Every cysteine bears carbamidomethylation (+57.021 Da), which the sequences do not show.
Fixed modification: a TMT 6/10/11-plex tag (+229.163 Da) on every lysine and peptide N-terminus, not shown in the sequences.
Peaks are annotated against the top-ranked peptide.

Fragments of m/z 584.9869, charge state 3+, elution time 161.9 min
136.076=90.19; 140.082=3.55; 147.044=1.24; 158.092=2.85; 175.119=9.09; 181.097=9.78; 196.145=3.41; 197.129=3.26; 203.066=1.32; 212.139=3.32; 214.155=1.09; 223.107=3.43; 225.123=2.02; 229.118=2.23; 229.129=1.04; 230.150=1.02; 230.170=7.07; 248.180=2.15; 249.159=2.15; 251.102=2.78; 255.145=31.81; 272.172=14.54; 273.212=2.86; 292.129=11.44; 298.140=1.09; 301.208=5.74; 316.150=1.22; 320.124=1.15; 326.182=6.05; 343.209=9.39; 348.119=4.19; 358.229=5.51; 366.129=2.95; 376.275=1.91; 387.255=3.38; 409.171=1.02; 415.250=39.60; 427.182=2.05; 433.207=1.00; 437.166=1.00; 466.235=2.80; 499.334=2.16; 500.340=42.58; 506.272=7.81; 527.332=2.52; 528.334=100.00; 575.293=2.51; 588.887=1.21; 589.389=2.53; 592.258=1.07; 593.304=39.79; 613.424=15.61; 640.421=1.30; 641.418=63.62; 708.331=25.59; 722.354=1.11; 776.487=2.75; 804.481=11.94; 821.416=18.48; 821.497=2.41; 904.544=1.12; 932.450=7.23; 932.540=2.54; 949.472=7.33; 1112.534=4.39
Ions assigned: 528.334 b4; 136.076 immonium Y; 641.418 b5; 500.340 a4; 593.304 y5; 415.250 b3; 255.145 y2-NH3; 708.331 y6; 821.416 y7; 613.424 a5; 272.172 y2; 804.481 b6; 292.129 YQ internal; 343.209 y3; 175.119 y1; 506.272 y4; 949.472 y8; 932.450 y8-NH3; 230.170 intact tag; 326.182 y3-NH3; 301.208 b1; 358.229 b2; 1112.534 y9; 348.119 DSY-H2O internal; 223.107 SY-CO internal; 387.255 a3; 366.129 DSY internal; 273.212 a1; 158.092 y1-NH3; 466.235 y8-H2O++; 251.102 SY internal; 776.487 a6; 932.540 b7; 575.293 y5-H2O; 229.118 LD internal; 203.066 DS internal; 316.150 LDS internal; 904.544 a7; 298.140 LDS-H2O internal; 437.166 DSYA internal
Sequence: AGGLIYQLDSYAPR (almost certain)
Modifications: only the fixed ones; Chemical formula: C77[13C]4H126N19[15N]O23; Calculated monoisotopic mass: 1751.9409 Da; Error: -1.2 ppm; Backbone bonds with an ion: 13 of 13; Source protein: Trafficking protein particle complex subunit 4 (TRAPPC4, Q9Y296); Precursor neutral mass: 1751.939 Da; Residues the ladder does not order: none

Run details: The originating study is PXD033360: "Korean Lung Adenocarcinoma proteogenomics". Material from Homo sapiens was analysed. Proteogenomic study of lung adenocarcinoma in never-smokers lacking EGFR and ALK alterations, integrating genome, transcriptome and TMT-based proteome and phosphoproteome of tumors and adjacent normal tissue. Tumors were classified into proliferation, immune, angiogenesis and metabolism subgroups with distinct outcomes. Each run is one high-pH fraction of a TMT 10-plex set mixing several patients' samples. Conditions of this sample: material: lung tissue; clinical group: never-smoker lung adenocarcinoma without EGFR or ALK alteration; extract: tryptic peptides, high-pH reversed-phase fraction, global proteome; fraction: 7. The protease here was trypsin. Instrument: Q Exactive, HCD.